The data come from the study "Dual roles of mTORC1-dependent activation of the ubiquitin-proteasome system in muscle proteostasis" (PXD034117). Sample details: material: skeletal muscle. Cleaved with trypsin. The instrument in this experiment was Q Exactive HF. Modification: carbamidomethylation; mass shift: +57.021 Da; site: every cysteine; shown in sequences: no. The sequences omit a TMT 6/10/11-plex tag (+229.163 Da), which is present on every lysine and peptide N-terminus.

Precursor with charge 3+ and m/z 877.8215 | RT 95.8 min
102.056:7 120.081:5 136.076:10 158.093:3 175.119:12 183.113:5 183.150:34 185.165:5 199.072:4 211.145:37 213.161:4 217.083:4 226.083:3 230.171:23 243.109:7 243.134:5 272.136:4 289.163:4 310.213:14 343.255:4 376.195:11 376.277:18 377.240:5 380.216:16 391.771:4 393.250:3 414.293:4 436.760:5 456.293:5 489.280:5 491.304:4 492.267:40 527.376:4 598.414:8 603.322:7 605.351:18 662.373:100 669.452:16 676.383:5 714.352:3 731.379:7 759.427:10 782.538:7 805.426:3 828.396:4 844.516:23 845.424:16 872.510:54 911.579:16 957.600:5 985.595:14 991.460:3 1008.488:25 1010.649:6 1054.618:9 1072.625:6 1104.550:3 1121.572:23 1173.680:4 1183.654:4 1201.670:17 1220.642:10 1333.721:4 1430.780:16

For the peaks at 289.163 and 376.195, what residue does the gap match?
Observed 87.032, residue mass 87.032, matched to serine (S).

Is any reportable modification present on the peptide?
No, none to report.

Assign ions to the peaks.
102.056 is imm E, 120.081 is imm F, 136.076 is imm Y, 158.093 is y1-NH3+, 175.119 is y1+, 183.150 is int. PL-CO, 185.165 is int. LV-CO, 199.072 is int. SE-H2O, 211.145 is int. PL, 213.161 is int. LV, 217.083 is int. SE, 230.171 is intact tag, 243.109 is int. NQ, 272.136 is y2-NH3+, 289.163 is y2+, 310.213 is int. PLV, 376.195 is y3+, 377.240 is b1+, 489.280 is y4+, 492.267 is b2+, 603.322 is y5+, 605.351 is b3+, 662.373 is b4+, 714.352 is y6-NH3+, 731.379 is y6+, 759.427 is b5+, 828.396 is y7-NH3+, 844.516 is a6+, 845.424 is y7+, 872.510 is b6+, 957.600 is a7+, 985.595 is b7+, 991.460 is y8-NH3+, 1008.488 is y8+, 1054.618 is b8-H2O+, 1072.625 is b8+, 1104.550 is y9-NH3+, 1121.572 is y9+, 1173.680 is a9+, 1183.654 is b9-H2O+, 1201.670 is b9+, 1220.642 is y10+, 1333.721 is y11+, 1430.780 is y12+

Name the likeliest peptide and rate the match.
FDLGPLLSEPLVLYNQNLSNR
Conf.: 99%

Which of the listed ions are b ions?
b1, b2, b3, b4, b5, b6, b7, b8 and b9.